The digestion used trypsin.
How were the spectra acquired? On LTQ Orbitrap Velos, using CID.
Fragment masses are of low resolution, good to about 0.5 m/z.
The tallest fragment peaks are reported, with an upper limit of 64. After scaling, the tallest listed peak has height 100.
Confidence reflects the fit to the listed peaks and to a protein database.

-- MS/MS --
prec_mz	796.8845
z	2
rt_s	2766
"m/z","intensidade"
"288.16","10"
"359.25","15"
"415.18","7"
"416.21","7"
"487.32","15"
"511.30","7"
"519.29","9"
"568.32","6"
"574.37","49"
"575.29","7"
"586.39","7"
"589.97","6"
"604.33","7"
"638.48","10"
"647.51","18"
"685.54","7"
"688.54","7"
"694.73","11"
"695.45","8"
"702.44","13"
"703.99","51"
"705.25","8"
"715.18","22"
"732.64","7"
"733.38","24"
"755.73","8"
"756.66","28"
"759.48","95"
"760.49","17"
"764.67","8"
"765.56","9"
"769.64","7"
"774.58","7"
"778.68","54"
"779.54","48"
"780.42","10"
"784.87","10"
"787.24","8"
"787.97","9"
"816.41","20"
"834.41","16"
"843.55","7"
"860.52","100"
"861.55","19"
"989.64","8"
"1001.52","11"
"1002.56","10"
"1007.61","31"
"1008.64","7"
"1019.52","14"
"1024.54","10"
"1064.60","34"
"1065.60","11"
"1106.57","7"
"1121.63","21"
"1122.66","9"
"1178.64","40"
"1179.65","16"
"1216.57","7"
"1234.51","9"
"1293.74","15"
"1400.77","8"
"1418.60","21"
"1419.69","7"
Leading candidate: AN[Deamidated]LDGGGFTGQSQALR (95%)
Modifications: deamidation on N2
Formula: C66H105N21O25
Intensity explained: 73%
Backbone bonds with an ion: 14 of 15
Precursor neutral mass: 1591.754 Da
Labelled peaks: y2 (288.16), y3 (359.25), b4 (415.18), y4 (487.32), b6-18 (511.30), b7-18 (568.32), y5 (574.37), y5 isotope (575.29), b7 (586.39), y12^2+ (589.97), y13-18^2+ (638.48), y13^2+ (647.51), y6-17 (685.54), y6 (702.44), y14^2+ (703.99), b8 (733.38), y7 (759.48), y7 isotope (760.49), p-18^2+ (787.97), b9-18 (816.41), b9 (834.41), y8-17 (843.55), y8 (860.52), y8 isotope (861.55), y9-18 (989.64), b11-18 (1001.52), y9 (1007.61), y9 isotope (1008.64), b11 (1019.52), y10 (1064.60), y10 isotope (1065.60), b12 (1106.57), y11 (1121.63), y11 isotope (1122.66), y12 (1178.64), y12 isotope (1179.65), b13-18 (1216.57), b13 (1234.51), y13 (1293.74), b15-18 (1400.77), b15 (1418.60), b15 isotope (1419.69)